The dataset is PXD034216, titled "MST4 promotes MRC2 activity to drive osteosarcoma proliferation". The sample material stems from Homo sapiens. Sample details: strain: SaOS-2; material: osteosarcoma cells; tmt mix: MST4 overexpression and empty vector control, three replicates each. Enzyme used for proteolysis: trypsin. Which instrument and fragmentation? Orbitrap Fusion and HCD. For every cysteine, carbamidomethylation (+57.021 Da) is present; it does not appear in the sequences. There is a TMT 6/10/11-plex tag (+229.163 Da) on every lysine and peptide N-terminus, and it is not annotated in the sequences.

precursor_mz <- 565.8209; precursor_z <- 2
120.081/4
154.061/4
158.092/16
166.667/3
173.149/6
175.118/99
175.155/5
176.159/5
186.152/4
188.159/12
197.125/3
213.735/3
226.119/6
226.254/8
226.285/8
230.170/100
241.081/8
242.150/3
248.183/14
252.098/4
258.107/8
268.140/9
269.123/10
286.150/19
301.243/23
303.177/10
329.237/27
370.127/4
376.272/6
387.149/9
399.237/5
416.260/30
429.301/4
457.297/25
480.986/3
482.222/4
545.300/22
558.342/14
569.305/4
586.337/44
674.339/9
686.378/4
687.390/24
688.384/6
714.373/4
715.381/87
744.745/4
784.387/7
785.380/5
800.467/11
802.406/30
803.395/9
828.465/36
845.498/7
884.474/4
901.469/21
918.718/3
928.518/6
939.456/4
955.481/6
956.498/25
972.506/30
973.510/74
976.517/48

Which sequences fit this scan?
VQEELQR [0.99]

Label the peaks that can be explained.
158.092 -> y1-NH3, 175.118 -> y1, 230.170 -> whole tag, 242.150 -> LQ internal, 258.107 -> QE internal, 286.150 -> y2-NH3, 301.243 -> a1, 303.177 -> y2, 329.237 -> b1, 387.149 -> QEE internal, 399.237 -> y3-NH3, 416.260 -> y3, 429.301 -> a2, 457.297 -> b2, 545.300 -> y4, 558.342 -> a3, 586.337 -> b3, 674.339 -> y5, 687.390 -> a4, 715.381 -> b4, 784.387 -> y6-H2O, 785.380 -> y6-NH3, 800.467 -> a5, 802.406 -> y6, 828.465 -> b5

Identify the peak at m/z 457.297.
m/z 457.297, ion b2, the first 2 residues (VQ), charge 1+.

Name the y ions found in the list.
y1, y2, y3, y4, y5 and y6.

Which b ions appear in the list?
b1, b2, b3, b4 and b5.

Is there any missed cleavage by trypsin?
No site was missed.